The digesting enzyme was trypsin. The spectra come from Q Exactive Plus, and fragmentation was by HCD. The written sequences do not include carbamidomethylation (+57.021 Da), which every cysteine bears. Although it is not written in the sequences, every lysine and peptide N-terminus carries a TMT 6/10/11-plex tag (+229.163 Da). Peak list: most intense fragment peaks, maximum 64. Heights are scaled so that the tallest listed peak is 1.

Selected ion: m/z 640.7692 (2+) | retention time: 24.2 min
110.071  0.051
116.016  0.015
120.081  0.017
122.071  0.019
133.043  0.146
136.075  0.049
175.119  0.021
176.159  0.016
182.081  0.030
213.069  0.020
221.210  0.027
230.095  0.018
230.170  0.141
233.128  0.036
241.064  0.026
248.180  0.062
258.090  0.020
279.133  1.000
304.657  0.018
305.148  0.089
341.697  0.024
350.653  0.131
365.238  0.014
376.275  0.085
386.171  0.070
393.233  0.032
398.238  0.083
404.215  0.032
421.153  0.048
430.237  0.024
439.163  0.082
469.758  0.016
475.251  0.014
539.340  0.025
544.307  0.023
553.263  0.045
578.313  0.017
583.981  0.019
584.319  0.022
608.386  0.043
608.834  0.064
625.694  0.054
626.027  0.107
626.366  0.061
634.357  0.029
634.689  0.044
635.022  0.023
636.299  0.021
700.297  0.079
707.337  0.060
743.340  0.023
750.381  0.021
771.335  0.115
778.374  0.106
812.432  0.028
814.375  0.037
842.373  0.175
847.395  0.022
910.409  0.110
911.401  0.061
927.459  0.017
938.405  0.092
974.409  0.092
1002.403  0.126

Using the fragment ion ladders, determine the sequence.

The precursor at m/z 640.7692 with charge 2+ has a neutral mass of 1279.524 Da.

From the C-terminus, the y series, with water plus one proton (19.018) as its origin:
y1 182.081: +163.063 = Y
y2 279.133: +97.052 = P
y3 439.163: +160.030 = C(+57.02)
Step from the final y ion to the whole peptide (MH+): 841.37 = a stretch of undetermined residues

b ladder as read from the N-terminus, with a proton (1.007) as the base:
b1 393.233: +392.226 = Y with the terminal +229.16
b2 553.263: +160.030 = C(+57.02)
b3 700.297: +147.034 = M(+15.99)
b4 771.335: +71.038 = A
b5 842.373: +71.038 = A
b6 1002.403: +160.030 = C(+57.02)
End of the b ladder to MH+ - H2O: 260.12 = a gap that may be L/I + M(+15.99), or P + Y (this step gives no order)

The sequence assigned to this spectrum is YCM(+15.99)AACPY, and its computed mass is 1279.524 Da.

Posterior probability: 99%
Peak labels: 133.043 [Imm-C(cam)], 136.075 [Imm-Y], 182.081 [y1], 230.095 [int(CP-CO)], 230.170 [cleaved tag], 258.090 [int(CP)], 279.133 [y2], 365.238 [a1], 393.233 [b1], 421.153 [y3-H2O], 439.163 [y3], 553.263 [b2], 636.299 [b3-CH4SO], 700.297 [b3], 707.337 [b4-CH4SO], 743.340 [a4], 771.335 [b4], 778.374 [b5-CH4SO], 814.375 [a5], 842.373 [b5], 938.405 [b6-CH4SO], 974.409 [a6], 1002.403 [b6]